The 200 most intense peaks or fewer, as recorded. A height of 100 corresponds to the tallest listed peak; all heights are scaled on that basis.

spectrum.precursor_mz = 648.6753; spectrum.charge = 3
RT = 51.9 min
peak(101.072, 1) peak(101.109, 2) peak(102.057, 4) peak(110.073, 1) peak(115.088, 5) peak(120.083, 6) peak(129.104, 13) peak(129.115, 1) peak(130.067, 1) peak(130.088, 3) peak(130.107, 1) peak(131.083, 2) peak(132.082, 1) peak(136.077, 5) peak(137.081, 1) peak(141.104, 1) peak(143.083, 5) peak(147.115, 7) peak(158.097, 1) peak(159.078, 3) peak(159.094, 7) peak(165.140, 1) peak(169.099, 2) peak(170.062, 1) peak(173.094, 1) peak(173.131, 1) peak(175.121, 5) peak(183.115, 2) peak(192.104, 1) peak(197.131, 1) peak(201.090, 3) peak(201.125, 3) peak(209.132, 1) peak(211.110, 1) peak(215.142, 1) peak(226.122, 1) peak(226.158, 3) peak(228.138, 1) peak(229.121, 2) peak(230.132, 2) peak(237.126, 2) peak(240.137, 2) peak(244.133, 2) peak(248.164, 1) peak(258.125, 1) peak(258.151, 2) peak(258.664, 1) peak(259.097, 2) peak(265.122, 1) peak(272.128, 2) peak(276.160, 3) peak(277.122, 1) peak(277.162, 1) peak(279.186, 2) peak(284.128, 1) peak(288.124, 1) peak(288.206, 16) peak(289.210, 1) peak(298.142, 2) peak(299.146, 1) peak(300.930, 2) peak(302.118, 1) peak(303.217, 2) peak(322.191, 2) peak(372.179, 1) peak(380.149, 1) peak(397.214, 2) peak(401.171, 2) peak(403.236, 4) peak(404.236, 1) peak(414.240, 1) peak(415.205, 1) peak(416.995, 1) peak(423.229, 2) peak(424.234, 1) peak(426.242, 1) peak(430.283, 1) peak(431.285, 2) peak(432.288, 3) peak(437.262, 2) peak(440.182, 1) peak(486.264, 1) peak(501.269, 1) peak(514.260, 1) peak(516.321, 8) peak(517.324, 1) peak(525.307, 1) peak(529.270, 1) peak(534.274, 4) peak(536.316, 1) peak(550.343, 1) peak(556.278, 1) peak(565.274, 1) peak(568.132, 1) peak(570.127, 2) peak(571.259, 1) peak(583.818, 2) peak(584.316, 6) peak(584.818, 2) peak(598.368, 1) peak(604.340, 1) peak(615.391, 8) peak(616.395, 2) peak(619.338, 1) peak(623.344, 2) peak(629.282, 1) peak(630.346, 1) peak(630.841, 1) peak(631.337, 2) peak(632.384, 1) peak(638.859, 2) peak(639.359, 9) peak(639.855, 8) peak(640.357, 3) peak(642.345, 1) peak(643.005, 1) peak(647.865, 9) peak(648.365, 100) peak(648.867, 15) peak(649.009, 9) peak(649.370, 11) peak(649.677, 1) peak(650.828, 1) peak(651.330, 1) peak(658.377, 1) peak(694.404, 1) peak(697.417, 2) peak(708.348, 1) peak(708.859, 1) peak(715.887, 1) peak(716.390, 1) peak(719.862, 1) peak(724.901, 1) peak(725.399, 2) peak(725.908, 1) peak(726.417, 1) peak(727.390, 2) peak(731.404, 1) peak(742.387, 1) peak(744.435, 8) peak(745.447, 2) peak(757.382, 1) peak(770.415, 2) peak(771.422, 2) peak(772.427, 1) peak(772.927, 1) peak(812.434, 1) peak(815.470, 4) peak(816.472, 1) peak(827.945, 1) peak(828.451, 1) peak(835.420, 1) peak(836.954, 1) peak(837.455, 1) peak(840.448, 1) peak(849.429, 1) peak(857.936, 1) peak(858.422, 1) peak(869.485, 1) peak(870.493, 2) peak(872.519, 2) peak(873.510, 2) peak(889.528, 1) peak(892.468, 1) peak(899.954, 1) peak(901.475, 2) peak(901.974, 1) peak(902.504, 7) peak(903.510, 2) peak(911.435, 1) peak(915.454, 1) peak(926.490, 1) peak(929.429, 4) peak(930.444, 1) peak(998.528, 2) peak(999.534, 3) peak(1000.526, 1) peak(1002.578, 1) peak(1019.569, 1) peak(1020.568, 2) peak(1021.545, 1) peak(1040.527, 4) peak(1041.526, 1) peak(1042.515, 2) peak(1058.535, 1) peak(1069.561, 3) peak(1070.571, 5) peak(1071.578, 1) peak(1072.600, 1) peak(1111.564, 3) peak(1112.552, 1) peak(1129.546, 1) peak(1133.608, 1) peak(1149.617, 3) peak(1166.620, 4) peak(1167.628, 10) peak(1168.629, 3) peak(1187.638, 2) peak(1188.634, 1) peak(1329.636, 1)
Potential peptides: {"AAEELDKN[Deamidated]GISAEVLDLR": 0.98}
Modified residues: deamidation on N8 | Mass error: +9.9 ppm | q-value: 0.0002 | Precursor neutral mass: 1943.004 Da
Assigned peaks: {"288.21": "y2", "615.39": "y5", "744.44": "y6", "516.32": "y4", "902.50": "y8", "143.08": "b2", "175.12": "y1", "115.09": "a2", "403.24": "y3", "102.06": "immonium E", "929.43": "b9", "815.47": "y7", "258.15": "int(GIS)", "1187.64": "y11", "903.51": "y8 13C", "401.17": "b4", "616.40": "y5 13C", "901.48": "y16²⁺", "272.13": "b3", "244.13": "a3", "240.14": "int(GIS-H2O)", "101.11": "immonium K", "1042.52": "b10", "288.12": "int(SAE)", "289.21": "y2 13C", "517.32": "y4 13C", "837.46": "y15²⁺ 13C", "643.01": "precursor-NH3³⁺", "816.47": "y7 13C", "514.26": "b5", "158.10": "y1-NH3", "892.47": "y16-H2O²⁺", "757.38": "b7", "1329.64": "b13", "414.24": "int(KN[Deamidated]GI)", "556.28": "b11-H2O²⁺", "715.89": "y13²⁺", "1129.55": "b11", "129.12": "immonium R", "658.38": "y12²⁺", "404.24": "y3 13C", "565.27": "b11²⁺", "1188.63": "y11 13C", "836.95": "y15²⁺", "258.66": "y4²⁺", "598.37": "y5-NH3", "486.26": "a5", "828.45": "y15-H2O²⁺ 13C", "901.97": "y16²⁺ 13C", "827.95": "y15-H2O²⁺", "372.18": "int(EEL)", "716.39": "y13²⁺ 13C", "629.28": "b6"}

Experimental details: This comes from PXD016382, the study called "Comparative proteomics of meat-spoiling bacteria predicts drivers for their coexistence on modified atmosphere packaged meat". The sample: material: bacterial cells; medium: meat simulation medium; time: exponential growth phase. Proteins were cut into peptides with trypsin. Spectra were recorded on Q Exactive HF-X using HCD fragmentation.